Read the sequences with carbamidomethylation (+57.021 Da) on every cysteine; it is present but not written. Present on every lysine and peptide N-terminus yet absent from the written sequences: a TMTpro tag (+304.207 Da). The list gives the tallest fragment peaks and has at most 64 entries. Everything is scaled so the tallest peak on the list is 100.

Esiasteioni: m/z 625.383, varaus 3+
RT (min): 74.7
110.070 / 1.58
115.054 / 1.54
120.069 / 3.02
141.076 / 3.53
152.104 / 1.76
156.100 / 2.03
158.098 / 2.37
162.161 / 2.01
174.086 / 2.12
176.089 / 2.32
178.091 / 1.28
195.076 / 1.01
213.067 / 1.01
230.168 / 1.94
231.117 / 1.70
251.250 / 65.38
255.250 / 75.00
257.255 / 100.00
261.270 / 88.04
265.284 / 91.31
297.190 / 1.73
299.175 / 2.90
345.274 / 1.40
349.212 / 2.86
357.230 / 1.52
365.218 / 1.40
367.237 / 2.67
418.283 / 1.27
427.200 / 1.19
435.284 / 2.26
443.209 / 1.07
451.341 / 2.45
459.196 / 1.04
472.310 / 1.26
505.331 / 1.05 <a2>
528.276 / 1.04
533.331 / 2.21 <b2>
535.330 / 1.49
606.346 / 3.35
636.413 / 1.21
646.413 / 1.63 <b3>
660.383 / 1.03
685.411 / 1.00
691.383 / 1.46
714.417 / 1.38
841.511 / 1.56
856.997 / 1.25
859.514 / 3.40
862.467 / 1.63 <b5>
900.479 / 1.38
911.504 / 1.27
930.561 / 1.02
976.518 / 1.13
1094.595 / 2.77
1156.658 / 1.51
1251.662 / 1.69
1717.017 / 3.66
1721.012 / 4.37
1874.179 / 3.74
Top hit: EVLSEKEK
Probability correct: 80%
Runners-up: anything else - 20%
Neutral mass: 1873.127 Da

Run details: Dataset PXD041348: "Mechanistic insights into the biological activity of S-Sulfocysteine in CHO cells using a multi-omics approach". Organism: Cricetulus griseus. Sample details: run type: fraction series; strain: CHO-K1 GS; material: cells; extract: tryptic peptides, high pH reversed-phase fraction; fraction: fraction 3. Proteins were cut into peptides with trypsin. Acquired on timsTOF Pro.